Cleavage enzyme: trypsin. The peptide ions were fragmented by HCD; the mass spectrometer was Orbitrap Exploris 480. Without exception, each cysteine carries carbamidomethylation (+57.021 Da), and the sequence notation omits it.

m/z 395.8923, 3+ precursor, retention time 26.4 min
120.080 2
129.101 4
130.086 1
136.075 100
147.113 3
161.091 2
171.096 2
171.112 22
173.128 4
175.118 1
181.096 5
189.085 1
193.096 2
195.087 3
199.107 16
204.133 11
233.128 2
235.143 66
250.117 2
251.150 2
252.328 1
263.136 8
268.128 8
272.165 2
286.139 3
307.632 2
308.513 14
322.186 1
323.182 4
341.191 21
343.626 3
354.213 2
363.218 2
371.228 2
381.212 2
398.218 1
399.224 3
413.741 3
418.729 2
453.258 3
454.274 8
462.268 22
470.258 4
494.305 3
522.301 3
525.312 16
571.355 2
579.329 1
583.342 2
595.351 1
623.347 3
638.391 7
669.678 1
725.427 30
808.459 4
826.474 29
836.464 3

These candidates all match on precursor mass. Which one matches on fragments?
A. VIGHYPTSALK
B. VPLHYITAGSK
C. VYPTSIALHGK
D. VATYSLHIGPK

C. Series b and y, matched ions: 1 for A, 1 for B, 12 for C and 3 for D.

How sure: 99%
Marked peaks:
ion	m/z
y1-H2O	129.10
y1-NH3	130.09
Imm-Y	136.08
y1	147.11
internal TS-CO	161.09
y3²⁺	171.10
internal PT-CO	171.11
internal PT-H2O	181.10
internal TS	189.09
internal HG	195.09
internal PT	199.11
y2	204.13
a2	235.14
internal LH	251.15
b2	263.14
internal PTS-H2O	268.13
internal PTS	286.14
y9³⁺	308.51
internal ALH	322.19
y3-H2O	323.18
y3	341.19
y7-H2O²⁺	354.21
y7²⁺	363.22
internal PTSI	399.22
y8²⁺	413.74
y9-H2O²⁺	453.26
y4	454.27
y9²⁺	462.27
internal PTSIA	470.26
y5	525.31
internal PTSIAL	583.34
y6	638.39
y7	725.43
y8-H2O	808.46
y8	826.47